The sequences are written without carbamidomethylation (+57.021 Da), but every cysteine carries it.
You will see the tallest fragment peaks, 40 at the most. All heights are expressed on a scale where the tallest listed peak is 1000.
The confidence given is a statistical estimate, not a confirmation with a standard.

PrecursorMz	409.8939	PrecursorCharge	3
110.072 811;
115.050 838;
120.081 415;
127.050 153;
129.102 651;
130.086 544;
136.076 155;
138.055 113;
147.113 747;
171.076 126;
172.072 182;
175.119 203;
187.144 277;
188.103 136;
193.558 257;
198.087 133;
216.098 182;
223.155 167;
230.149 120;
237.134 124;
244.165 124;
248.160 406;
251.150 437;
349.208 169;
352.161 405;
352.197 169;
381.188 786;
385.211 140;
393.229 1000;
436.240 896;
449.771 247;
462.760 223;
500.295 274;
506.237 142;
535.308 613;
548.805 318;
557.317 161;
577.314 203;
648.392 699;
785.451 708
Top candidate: GGNTLHLVSTTK [0.99]
Modified residues: none; Error: -1.7 ppm; Protein match: Apolipoprotein B-100 (APOB, P04114); Taxon: Homo sapiens; Residues whose order the peaks leave open: none
Peak identities: 393.229 (y(7)^2+); 436.240 (y(4)); 115.050 (b(2)); 110.072 (imm H); 147.113 (y(1)); 785.451 (y(7)); 648.392 (y(6)); 129.102 (y(1)-18); 535.308 (y(5)); 130.086 (y(1)-17); 251.150 (int LH); 248.160 (y(2)); 548.805 (y(10)-17^2+); 500.295 (y(9)^2+); 449.771 (y(8)^2+); 577.314 (y(11)-17^2+); 216.098 (int NT); 172.072 (int GN); 352.197 (int TLH); 349.208 (y(3)); 223.155 (int LH-28); 557.317 (y(10)^2+); 188.103 (int NT-28); 198.087 (int NT-18); 230.149 (y(2)-18)

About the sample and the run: The sample was prepared from Homo sapiens. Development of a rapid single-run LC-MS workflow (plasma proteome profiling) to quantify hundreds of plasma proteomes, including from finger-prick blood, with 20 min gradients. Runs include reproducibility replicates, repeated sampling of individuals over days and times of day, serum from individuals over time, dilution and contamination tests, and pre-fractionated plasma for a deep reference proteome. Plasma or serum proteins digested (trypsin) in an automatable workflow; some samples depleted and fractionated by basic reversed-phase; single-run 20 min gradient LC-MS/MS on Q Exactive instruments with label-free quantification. The sample: extract: depleted plasma, basic reversed-phase peptide fraction; fraction: 7. Note that fragmentation was by HCD.